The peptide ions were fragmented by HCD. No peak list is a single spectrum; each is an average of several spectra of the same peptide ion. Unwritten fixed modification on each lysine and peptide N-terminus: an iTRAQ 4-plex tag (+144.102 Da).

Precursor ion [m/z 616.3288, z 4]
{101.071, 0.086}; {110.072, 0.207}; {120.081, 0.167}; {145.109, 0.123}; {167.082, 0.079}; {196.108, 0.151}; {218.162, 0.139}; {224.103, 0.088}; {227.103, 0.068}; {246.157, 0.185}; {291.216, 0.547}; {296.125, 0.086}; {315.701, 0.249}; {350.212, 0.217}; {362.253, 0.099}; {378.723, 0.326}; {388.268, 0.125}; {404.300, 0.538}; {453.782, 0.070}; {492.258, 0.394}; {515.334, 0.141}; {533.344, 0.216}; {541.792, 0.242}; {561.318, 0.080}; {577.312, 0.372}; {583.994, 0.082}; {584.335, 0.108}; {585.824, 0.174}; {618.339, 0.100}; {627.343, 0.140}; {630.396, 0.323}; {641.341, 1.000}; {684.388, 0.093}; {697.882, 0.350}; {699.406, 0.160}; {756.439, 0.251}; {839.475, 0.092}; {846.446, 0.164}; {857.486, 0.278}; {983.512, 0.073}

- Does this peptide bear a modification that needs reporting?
  Yes. To be listed: phosphorylation on S15.

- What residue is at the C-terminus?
  The residue is lysine (K).

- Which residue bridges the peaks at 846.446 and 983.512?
  The residue matching the gap of 137.066 is histidine (H), residue mass 137.059.

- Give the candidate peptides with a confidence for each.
  TPFQVEHVAQLLTGS[Phospho]PELK
Estimated probability: 99%

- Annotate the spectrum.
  {"101.071": "imm Q", "110.072": "imm H", "120.081": "imm F", "145.109": "cleaved tag", "218.162": "a1", "227.103": "internal PE", "246.157": "b1", "291.216": "y1", "315.701": "y4²⁺", "350.212": "y5-H3PO4²⁺", "378.723": "y6-H3PO4²⁺", "404.300": "y2", "492.258": "b7²⁺", "515.334": "y3-H2O", "533.344": "y3", "541.792": "b8²⁺", "577.312": "b9²⁺", "618.339": "b4", "630.396": "y4", "641.341": "b10²⁺", "697.882": "b11²⁺", "756.439": "y6-H3PO4", "846.446": "b6", "857.486": "y7-H3PO4", "983.512": "b7"}

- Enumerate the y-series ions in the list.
  y1, y2, y3 and y4.